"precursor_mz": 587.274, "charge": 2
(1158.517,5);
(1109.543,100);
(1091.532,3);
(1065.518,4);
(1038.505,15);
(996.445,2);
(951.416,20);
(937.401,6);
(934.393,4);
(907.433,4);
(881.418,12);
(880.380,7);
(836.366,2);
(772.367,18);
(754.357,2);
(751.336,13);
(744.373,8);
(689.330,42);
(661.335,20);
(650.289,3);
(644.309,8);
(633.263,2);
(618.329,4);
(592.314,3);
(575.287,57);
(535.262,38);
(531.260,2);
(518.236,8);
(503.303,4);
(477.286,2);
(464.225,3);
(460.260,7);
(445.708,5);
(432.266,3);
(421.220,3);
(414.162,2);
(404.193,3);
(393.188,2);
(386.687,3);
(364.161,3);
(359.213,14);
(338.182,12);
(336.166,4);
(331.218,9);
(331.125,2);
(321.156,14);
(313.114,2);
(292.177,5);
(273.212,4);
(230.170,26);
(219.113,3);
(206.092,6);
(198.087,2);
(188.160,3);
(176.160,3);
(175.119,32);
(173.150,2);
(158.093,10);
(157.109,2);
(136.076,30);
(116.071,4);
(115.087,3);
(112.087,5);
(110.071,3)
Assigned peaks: y1 +R = 175.119, y2 +Y = 338.182, b1 +(tmt)-E = 359.213, b2 +T = 460.260, b3 +D = 575.287, b4 +N = 689.330, b5 +M(ox) = 836.366, y1-H2O = 157.109, y1-NH3 = 158.093, y2-NH3 = 321.156, y3-CH4SO = 421.220, y4-CH4SO = 535.262, y5-CH4SO = 650.289, y6-CH4SO = 751.336, b5-CH4SO = 772.367, a1 = 331.218, a2 = 432.266, a4 = 661.335, internal TDN-H2O = 313.114, internal TDN = 331.125, immonium R-NH3 = 112.087, immonium Y = 136.076, intact tag = 230.170
Sequences that fit:
1. (tmt)-ETDNM(ox)YR (firm)
Chemical formula: C45[13C]4H77N12[15N]O18S; Intensity explained: 56%; Backbone bonds with an ion: 6 of 6; Observed mass: 1172.533 Da; Stretches of unproven order: none

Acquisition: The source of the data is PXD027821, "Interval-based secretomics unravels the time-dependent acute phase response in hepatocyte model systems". Source species: Homo sapiens. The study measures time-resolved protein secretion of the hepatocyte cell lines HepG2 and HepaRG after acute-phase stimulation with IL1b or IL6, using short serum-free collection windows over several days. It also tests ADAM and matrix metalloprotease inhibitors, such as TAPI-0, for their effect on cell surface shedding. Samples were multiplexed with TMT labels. Sample details: material: secretome (cell culture supernatant). The digest was prepared with trypsin. Acquisition instrument: Q Exactive.